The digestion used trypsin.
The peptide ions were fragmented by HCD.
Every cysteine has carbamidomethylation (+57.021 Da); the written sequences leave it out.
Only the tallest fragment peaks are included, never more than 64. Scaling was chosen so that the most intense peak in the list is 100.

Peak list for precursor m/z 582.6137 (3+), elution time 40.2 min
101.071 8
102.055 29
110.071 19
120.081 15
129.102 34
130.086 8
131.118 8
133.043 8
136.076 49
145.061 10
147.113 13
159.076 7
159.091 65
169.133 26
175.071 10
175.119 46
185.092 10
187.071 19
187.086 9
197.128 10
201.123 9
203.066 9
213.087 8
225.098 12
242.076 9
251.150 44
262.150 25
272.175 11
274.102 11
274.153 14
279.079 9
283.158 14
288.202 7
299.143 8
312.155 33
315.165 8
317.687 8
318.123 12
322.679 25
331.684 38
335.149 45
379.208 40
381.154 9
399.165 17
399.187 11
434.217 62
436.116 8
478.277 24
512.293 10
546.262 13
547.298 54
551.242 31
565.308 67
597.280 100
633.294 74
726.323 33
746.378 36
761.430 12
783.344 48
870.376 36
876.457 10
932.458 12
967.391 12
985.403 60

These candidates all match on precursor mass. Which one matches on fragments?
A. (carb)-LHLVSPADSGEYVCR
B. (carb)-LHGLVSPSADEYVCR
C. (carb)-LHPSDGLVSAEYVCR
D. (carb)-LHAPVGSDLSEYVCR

A ((carb)-LHLVSPADSGEYVCR). A count of matched b and y ions gives 11 for A, 6 for B, 7 for C and 6 for D.

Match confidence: 99%
Fragment annotation: 102.055 immonium E, 110.071 immonium H, 129.102 a1, 133.043 immonium C(cam), 136.076 immonium Y, 175.119 y1, 274.102 ADS internal, 299.143 y4 2+, 318.123 y2-NH3, 335.149 y2, 434.217 y3, 597.280 y4, 726.323 y5, 761.430 b7, 783.344 y6, 870.376 y7, 876.457 b8, 967.391 y8-H2O, 985.403 y8